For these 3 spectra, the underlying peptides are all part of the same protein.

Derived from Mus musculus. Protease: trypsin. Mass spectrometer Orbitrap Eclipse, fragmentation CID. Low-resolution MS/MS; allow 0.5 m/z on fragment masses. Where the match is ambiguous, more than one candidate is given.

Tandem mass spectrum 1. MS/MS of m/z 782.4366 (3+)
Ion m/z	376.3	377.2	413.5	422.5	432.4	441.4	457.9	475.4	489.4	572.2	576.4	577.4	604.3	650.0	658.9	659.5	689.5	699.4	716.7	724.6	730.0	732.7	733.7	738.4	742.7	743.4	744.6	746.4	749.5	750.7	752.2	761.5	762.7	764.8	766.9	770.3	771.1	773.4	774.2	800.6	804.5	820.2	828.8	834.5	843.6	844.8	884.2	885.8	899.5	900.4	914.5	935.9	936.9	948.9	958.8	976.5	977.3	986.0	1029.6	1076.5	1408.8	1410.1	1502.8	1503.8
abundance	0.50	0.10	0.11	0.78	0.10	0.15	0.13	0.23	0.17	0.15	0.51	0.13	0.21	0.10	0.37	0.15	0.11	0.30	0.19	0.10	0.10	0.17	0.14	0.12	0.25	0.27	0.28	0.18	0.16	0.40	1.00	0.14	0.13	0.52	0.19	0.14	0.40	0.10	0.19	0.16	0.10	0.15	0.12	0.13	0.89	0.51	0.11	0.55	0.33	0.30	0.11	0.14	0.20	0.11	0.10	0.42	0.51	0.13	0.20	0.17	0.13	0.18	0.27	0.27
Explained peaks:
376.3	y1
377.2	y1 13C
422.5	y6++
432.4	b2
457.9	y7++
475.4	y2
576.4	y3
577.4	y3 13C
650.0	b11-H2O++
658.9	b11++
689.5	y4
699.4	b5
716.7	b12++
746.4	y5
752.2	b13++
773.4	y13++
800.6	b14++ or b6
828.8	b15++
843.6	y6
885.8	b16++
899.5	b7
914.5	y7
935.9	b17++
976.5	b18-H2O++
1029.6	y8
1502.8	b13
1503.8	b13 13C
Possible peptides:
- [+229.1629]-SDPGITVSTQTDAPGLTVK[+229.1629] | 99%

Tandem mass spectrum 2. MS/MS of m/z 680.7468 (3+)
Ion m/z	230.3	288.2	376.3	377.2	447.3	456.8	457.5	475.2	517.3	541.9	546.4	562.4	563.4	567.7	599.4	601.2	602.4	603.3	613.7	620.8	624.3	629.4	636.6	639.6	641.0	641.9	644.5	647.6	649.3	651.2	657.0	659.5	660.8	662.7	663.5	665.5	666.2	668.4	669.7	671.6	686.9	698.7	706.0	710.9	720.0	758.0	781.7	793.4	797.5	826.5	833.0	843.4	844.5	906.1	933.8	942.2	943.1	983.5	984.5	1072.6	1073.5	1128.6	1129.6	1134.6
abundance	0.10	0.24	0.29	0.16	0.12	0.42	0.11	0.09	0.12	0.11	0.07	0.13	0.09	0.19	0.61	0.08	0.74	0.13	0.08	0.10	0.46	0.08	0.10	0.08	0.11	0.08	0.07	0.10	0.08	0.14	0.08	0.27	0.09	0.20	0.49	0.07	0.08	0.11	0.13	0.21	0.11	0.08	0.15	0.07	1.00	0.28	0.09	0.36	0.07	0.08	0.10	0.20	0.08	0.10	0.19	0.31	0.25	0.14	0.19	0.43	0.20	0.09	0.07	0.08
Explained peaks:
376.3	y1
456.8	b4++
541.9	b6++
599.4	b7++
602.4	y3
603.3	y3 13C
663.5	b8++
710.9	b9-H2O++
720.0	b9++
797.5	b3
826.5	y5-NH3
833.0	b11++
843.4	y5
844.5	y5 13C
1128.6	y8
1129.6	y8 13C
Possible peptides:
- [+229.1629]-K[+229.1629]LPDGIDQLPEK[+229.1629] | 99%

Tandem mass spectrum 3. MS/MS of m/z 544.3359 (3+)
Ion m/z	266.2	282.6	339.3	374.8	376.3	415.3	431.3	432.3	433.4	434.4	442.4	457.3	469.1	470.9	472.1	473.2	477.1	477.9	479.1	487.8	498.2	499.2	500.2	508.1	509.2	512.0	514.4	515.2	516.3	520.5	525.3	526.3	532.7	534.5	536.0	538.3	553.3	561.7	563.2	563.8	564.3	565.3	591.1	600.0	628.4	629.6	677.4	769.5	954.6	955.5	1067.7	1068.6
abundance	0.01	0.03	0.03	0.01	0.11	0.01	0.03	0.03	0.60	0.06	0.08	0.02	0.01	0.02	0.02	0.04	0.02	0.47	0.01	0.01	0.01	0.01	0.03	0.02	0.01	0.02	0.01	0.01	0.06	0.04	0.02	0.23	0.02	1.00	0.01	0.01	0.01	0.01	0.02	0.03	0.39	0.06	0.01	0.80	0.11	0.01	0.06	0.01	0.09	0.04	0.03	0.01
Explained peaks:
282.6	y3++
339.3	y4++
376.3	y1
433.4	y2
434.4	y2 13C
442.4	b6++
477.9	b7++
525.3	b8-H2O++
526.3	b8-NH3++
534.5	b8++
564.3	y3
565.3	y3 13C
600.0	b9++
628.4	b10++ or a4
677.4	y4
769.5	b5
954.6	b7
955.5	b7 13C
1067.7	b8
1068.6	b8 13C
Possible peptides:
- [+229.1629]-LLAELNAIMGK[+229.1629] | 99%

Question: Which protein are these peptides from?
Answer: MORC family CW-type zinc finger protein 3 (Morc3, F7BJB9).

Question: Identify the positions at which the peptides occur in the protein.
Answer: LLAELNAIMGK (181-191), KLPDGIDQLPEK (421-432), SDPGITVSTQTDAPGLTVK (639-657).

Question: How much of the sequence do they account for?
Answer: Coverage 4% (42/942 residues).